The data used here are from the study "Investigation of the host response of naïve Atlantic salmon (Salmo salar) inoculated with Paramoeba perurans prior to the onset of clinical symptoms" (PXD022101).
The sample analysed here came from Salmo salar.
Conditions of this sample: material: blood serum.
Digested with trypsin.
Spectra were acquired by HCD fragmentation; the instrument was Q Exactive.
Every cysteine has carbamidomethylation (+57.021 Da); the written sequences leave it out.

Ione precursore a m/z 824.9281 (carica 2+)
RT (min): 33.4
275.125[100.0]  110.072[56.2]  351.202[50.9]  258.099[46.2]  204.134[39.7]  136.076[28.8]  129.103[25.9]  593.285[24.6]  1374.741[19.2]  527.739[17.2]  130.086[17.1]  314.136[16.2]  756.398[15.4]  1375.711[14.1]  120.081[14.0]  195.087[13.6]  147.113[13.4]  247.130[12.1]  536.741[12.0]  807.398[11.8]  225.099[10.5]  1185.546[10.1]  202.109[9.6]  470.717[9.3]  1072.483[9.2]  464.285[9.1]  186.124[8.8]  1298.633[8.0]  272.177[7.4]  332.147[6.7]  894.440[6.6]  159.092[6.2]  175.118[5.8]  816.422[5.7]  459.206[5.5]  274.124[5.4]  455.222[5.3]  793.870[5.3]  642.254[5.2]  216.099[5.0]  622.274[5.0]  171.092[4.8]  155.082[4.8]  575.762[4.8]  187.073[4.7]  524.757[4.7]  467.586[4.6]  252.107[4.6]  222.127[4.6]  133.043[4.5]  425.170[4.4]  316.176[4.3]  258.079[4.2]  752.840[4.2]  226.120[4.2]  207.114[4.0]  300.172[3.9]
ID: HHGPIDAETNLIFGK (prob. 99%)
Chemical formula: C74H113N21O22; Calculated mass: 1647.8369 Da; Mass error: +2.9 ppm; Explained intensity: 69%; Source protein: Complement C1q-like protein 2 (LOC106609001, A0A1S3SEM2); Residues: 89-103; Species: Salmo salar; Precursor neutral mass: 1647.842 Da
Annotation: 110.072 = immonium H, 120.081 = immonium F, 129.103 = y(1)-H2O, 130.086 = y(1)-NH3, 147.113 = y(1), 155.082 = int GP, 186.124 = y(2)-H2O, 187.073 = int DA, 195.087 = int HG, 204.134 = y(2), 216.099 = int TN, 247.130 = a(2), 275.125 = b(2), 314.136 = b(3)-H2O, 332.147 = b(3), 351.202 = y(3), 464.285 = y(4), 470.717 = b(9)-H2O^2, 527.739 = b(10)-H2O^2, 536.741 = b(10)^2, 593.285 = b(11)^2, 756.398 = y(14)^2, 816.422 = precursor-NH3^2, 1072.483 = b(10), 1185.546 = b(11), 1298.633 = b(12), 1374.741 = y(13)